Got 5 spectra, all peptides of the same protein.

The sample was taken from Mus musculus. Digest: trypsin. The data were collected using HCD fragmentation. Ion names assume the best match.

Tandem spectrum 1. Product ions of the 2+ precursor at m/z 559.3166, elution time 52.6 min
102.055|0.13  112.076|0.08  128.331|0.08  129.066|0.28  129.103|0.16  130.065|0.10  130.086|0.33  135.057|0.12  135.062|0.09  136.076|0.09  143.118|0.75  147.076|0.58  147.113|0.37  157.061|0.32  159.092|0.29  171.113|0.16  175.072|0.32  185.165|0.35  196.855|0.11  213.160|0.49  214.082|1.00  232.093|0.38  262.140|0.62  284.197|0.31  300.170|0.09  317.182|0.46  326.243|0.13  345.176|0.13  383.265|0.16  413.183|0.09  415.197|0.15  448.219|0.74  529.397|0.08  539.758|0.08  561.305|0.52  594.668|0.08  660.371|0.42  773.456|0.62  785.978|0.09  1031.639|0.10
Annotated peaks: {"y1-H2O+": 129.103, "y1-NH3+": 130.086, "internal-GI-CO": 143.118, "a2+": 147.076, "y1+": 147.113, "b2-H2O+": 157.061, "W immonium": 159.092, "internal-GI": 171.113, "b2+": 175.072, "internal-IV-CO": 185.165, "internal-IV": 213.160, "b3-H2O+": 214.082, "b3+": 232.093, "y2+": 262.140, "internal-GII": 284.197, "internal-IW": 300.170, "a4+": 317.182, "internal-IIV": 326.243, "b4+": 345.176, "internal-GIIV": 383.265, "internal-IWD": 415.197, "y3+": 448.219, "y4+": 561.305, "y5+": 660.371, "y6+": 773.456}
Possible identities:
  SSGIIVIWDK - very strong, 99%

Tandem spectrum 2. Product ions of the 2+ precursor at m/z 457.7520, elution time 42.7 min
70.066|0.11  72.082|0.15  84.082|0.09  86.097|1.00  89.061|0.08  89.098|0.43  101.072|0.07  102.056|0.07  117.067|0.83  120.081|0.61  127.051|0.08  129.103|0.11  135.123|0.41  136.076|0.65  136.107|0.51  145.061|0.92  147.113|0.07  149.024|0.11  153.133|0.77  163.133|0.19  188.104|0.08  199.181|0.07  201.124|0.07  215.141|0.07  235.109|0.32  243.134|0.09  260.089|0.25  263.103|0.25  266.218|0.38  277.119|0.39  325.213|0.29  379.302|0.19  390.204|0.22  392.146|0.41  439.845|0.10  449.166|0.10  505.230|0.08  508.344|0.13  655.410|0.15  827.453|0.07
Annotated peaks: {"L/I immonium": 86.097, "E immonium": 102.056, "a2+": 117.067, "F immonium": 120.081, "b2-H2O+": 127.051, "y1-H2O+": 135.123, "y1-NH3+": 136.107, "b2+": 145.061, "y1+": 153.133, "internal-EL-CO": 215.141, "internal-DF-CO": 235.109, "internal-EL": 243.134, "b3+": 260.089, "internal-DF": 263.103, "y2+": 266.218, "internal-FE": 277.119, "y3+": 379.302, "internal-FEL": 390.204, "internal-DFE": 392.146, "internal-GDFE": 449.166, "internal-DFEL": 505.230, "y4+": 508.344, "y5+": 655.410}
Possible identities:
  SGDFELIK[+6.0201] - very strong, 99%

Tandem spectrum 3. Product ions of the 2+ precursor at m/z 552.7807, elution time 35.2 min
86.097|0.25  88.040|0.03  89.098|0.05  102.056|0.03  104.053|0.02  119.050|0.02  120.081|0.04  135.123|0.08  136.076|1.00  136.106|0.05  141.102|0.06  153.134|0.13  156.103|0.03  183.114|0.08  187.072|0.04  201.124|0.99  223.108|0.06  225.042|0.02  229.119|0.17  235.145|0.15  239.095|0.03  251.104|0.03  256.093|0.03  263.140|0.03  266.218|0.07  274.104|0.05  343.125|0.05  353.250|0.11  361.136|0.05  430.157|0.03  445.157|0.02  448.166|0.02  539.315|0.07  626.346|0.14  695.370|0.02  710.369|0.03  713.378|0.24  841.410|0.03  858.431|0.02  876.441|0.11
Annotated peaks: {"L/I immonium": 86.097, "a1+": 88.040, "E immonium": 102.056, "y1-H2O+": 135.123, "Y immonium": 136.076, "y1-NH3+": 136.106, "y1+": 153.134, "internal-GE": 187.072, "a2+": 201.124, "internal-YS-CO": 223.108, "b2+": 229.119, "internal-YS": 251.104, "internal-SGE-H2O": 256.093, "y2+": 266.218, "internal-SGE": 274.104, "y3+": 353.250, "internal-SSGE": 361.136, "y5+": 539.315, "y6+": 626.346, "y7-H2O+": 695.370, "y7+": 713.378, "y8-H2O+": 858.431, "y8+": 876.441}
Possible identities:
  DLYSSGESIK[+6.0201] - very strong, 99%

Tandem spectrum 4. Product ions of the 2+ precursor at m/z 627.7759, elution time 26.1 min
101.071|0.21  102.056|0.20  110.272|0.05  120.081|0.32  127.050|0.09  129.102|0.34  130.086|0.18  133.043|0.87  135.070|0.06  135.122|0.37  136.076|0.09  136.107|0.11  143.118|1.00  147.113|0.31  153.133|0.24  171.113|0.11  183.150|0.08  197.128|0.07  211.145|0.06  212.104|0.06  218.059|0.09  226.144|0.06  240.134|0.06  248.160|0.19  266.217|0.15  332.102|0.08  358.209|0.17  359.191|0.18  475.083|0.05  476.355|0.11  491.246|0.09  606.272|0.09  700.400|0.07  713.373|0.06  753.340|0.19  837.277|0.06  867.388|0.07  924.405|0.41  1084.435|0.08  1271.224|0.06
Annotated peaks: {"Q immonium": 101.071, "F immonium": 120.081, "y1-H2O+": 129.102, "y1-NH3+": 130.086, "C(cam) immonium": 133.043, "a2+": 143.118, "y1+": 147.113, "b2+": 171.113, "internal-C[+57.0215]G": 218.059, "y2+": 248.160, "internal-C[+57.0215]GN": 332.102, "y3-H2O+": 358.209, "y3-NH3+": 359.191, "y4+": 491.246, "y5+": 606.272, "y6+": 753.340, "y7+": 867.388, "y8+": 924.405, "y9+": 1084.435}
Possible identities:
  GLC[+57.0215]GNFDDQTK - very strong, 99%

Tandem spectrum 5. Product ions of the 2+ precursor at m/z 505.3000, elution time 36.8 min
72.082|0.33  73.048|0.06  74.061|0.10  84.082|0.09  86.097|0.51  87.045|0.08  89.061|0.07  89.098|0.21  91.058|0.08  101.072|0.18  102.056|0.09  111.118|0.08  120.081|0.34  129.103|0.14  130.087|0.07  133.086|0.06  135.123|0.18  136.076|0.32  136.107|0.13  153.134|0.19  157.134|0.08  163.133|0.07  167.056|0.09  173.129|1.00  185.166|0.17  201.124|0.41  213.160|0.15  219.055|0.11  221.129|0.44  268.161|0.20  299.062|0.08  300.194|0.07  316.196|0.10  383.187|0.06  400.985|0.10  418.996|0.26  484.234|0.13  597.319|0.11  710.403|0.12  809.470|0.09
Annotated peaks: {"V immonium": 72.082, "a1+": 74.061, "L/I immonium": 86.097, "y1-H2O+": 135.123, "y1-NH3+": 136.107, "y1+": 153.134, "a2+": 173.129, "internal-VL-CO": 185.166, "b2+": 201.124, "internal-VL": 213.160, "y2+": 268.161, "b3+": 300.194, "y3+": 383.187, "y4+": 484.234, "y5+": 597.319, "y6+": 710.403, "y7+": 809.470}
Possible identities:
  TVVLLTDDK[+6.0201] - very strong, 99%

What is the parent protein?
Mucin-2 (Muc2, Q80Z19).